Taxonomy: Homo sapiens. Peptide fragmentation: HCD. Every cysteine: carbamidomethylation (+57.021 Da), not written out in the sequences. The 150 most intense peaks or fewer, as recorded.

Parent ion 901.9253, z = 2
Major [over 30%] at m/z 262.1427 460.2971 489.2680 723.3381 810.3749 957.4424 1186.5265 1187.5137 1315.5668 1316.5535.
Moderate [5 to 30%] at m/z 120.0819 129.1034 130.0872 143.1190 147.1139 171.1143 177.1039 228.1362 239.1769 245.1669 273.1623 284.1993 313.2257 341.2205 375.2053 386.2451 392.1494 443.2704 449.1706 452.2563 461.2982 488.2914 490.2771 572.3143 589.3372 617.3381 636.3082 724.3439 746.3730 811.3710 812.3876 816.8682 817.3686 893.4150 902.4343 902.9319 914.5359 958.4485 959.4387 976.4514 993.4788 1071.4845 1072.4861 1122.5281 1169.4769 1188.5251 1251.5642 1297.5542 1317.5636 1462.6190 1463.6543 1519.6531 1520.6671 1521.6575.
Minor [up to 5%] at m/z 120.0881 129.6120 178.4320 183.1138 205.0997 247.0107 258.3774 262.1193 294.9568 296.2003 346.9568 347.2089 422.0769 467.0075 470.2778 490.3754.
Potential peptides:
1. GLLGFEDNFSSM(+15.99)NLDK [99%]
Protein: Inositol polyphosphate 5-phosphatase OCRL (OCRL, Q01968) | Residues: 147-162 | Measured neutral mass: 1801.836 Da | Stretches of unproven order: G1-L2, N13-L14
Fragment matches:
imm(F) 120.0819
y1-H2O+ 129.1034
y1-NH3+ 130.0872
a2+ 143.1190
y1+ 147.1139
b2+ 171.1143
int(GF-CO) 177.1039
int(GF) 205.0997
int(NL) 228.1362
int(NF) 262.1193
y2+ 262.1427
b3+ 284.1993
a4+ 313.2257
b4+ 341.2205
int(FED) 392.1494
int(GFED) 449.1706
a5+ 460.2971
a5+ 13C 461.2982
b5-H2O+ 470.2778
b5+ 488.2914
y4+ 489.2680
a6+ 589.3372
b6+ 617.3381
y5+ 636.3082
y6+ 723.3381
y6+ 13C 724.3439
y7-CH4SO+ 746.3730
y7+ 810.3749
y7+ 13C 811.3710
y14++ 816.8682
y14++ 13C 817.3686
precursor-NH3++ 893.4150
y8+ 957.4424
y8+ 13C 958.4485
b9-NH3+ 976.4514
b9+ 993.4788
y9+ 1071.4845
y9+ 13C 1072.4861
y10-NH3+ 1169.4769
y10+ 1186.5265
y11-CH4SO+ 1251.5642
b12-NH3+ 1297.5542
y11+ 1315.5668
y12+ 1462.6190
y13+ 1519.6531
y13+ 13C 1520.6671
y13+ 13C2 1521.6575